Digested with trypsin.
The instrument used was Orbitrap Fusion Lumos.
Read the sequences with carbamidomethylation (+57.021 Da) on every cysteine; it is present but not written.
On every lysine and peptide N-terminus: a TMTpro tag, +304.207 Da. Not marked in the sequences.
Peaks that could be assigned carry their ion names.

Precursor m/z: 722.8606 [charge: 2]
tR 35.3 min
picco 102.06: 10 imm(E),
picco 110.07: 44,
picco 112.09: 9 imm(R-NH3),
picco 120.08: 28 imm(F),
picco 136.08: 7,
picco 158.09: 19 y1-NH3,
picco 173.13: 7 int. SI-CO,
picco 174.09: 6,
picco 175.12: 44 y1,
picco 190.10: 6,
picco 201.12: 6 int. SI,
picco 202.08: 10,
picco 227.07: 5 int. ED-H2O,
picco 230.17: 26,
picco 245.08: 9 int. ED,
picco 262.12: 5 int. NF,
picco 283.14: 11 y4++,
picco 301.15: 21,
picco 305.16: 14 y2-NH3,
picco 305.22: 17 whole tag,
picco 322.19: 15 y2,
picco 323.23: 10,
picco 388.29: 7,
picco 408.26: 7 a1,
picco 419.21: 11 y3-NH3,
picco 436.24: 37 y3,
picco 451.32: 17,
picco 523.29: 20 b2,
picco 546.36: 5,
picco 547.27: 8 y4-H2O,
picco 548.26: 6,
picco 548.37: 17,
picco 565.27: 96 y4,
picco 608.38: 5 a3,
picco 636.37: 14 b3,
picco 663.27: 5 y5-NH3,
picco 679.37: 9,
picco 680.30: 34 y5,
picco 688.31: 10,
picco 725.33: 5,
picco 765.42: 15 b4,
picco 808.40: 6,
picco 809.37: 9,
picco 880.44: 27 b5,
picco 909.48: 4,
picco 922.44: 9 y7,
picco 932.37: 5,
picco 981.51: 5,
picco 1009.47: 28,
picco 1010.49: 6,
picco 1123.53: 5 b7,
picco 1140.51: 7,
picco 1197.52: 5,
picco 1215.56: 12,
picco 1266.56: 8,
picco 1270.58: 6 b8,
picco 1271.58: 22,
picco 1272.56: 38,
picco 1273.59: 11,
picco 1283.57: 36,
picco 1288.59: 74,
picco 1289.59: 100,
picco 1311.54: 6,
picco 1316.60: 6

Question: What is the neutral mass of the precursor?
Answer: The neutral mass is 1443.707 Da, from (m/z − 1.00728) × 2.

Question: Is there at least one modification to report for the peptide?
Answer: No.

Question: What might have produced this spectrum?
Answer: MSIEDENFR
Probability correct: 99%

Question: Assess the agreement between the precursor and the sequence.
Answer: The m/z should be 722.8567 in theory, so the error is +5.4 ppm.

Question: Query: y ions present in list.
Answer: y1, y2, y3, y4, y5 and y7.